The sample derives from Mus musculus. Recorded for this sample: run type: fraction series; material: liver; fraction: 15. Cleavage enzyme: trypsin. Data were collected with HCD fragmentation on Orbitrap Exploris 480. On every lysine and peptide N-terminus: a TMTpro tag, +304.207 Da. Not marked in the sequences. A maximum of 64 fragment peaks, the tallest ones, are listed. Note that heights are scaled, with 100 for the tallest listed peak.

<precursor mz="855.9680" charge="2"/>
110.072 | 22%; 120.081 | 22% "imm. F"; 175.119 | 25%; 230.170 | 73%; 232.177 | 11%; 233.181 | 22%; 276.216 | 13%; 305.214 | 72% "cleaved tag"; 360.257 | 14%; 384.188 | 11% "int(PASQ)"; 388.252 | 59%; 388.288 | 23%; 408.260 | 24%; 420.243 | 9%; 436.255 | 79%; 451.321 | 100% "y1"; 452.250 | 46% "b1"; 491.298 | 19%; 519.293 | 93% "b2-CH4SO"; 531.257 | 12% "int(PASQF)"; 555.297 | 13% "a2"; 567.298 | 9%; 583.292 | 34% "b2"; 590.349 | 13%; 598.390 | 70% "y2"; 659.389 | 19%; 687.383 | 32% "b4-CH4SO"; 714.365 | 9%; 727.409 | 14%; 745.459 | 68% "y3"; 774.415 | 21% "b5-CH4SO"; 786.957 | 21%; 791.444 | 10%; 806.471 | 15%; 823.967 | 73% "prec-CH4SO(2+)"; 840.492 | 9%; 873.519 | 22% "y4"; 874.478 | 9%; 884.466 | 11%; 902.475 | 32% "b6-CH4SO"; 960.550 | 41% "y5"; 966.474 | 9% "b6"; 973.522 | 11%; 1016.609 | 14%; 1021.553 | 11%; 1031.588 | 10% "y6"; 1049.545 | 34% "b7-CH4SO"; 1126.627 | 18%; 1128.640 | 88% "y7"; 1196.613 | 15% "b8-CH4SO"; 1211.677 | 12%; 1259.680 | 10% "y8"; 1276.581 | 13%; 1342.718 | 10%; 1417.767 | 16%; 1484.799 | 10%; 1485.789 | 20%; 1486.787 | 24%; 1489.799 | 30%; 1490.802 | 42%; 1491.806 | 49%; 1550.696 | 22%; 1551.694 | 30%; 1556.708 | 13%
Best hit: M[Oxidation]MPASQFFK
Confidence: 0.98
Lower-ranked matches: none
PTMs: oxidation on M1
Elemental formula: C66[13C]14H125N13[15N]4O19S2
Share of listed intensity explained: 51%
Cleavages seen: 8 of 8
Protein's organism: Mus musculus
Observed mass: 1709.921 Da